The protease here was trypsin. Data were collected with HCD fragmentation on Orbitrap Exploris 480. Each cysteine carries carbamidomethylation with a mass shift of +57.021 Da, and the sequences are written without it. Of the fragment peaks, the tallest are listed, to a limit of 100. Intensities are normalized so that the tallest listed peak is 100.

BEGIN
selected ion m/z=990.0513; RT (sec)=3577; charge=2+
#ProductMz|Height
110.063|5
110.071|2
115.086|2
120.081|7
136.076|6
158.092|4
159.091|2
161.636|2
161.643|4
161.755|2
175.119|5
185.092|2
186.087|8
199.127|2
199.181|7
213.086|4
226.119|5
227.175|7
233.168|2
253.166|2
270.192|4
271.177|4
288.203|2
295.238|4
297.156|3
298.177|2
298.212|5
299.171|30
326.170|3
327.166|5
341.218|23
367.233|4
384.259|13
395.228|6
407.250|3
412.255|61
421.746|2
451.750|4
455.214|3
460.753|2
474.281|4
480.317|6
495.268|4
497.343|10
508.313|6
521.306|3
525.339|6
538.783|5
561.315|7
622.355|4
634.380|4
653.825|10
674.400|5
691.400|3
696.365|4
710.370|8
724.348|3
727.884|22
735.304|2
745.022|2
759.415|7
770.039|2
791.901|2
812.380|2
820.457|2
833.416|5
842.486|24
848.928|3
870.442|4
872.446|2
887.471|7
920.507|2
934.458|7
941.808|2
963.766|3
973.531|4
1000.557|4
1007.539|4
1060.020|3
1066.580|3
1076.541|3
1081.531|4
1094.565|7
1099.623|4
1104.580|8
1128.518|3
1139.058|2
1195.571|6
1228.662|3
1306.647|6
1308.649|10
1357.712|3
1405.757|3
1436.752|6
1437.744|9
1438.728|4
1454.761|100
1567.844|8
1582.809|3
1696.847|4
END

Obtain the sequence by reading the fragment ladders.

The precursor's neutral mass is 1978.088 Da, given m/z 990.0513 and charge 2+.

We read the y series from the C-terminus, starting from water plus a proton (19.018):
y(n) 521.306: +502.288 = an open gap
y(n) 622.355: +101.049 = T
y(n) 759.415: +137.060 = H
y(n) 887.471: +128.056 = Q
y(n) 1000.557: +113.086 = L/I
y(n) 1099.623: +99.066 = V
y(n) 1228.662: +129.039 = E
y(n) 1357.712: +129.050 = E
y(n) 1454.761: +97.049 = P
y(n) 1567.844: +113.083 = L/I
Difference between MH+ and the last y ion: 411.25 = an open gap

b series, read from the N-terminus, starting from a proton (1.007):
b2 227.175: +226.168 = tentatively L/I + L/I
b3 341.218: +114.043 = N
b4 412.255: +71.037 = A
b5 525.339: +113.084 = L/I

These steps get as far as (226.168 Da)NALPEEVLQHT(502.288 Da), leaving the gaps open. I and L are not distinguished.

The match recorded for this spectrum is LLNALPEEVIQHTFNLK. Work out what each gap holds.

226.168 Da is LL, whose residues add up to 226.168.
502.288 Da is FNLK, whose residues add up to 502.290.
Total: 1978.089 Da calculated, 1978.088 Da from the precursor.

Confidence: near certain
Fragment ions:
ion	m/z
imm H	110.07
imm F	120.08
internal-NA-CO	158.09
internal-NA	186.09
a2	199.18
b2	227.18
internal-LNA	299.17
b3	341.22
a4	384.26
b4-NH3	395.23
b4	412.26
internal-PEEV	455.21
a5	497.34
b5-NH3	508.31
y4	521.31
b5	525.34
y5	622.36
y12(2+)	727.88
y6	759.42
y7-NH3	870.44
y7	887.47
y8	1000.56
y9	1099.62
y10	1228.66
y11	1357.71
y12-H2O	1436.75
y12-NH3	1437.74
y12	1454.76
y13	1567.84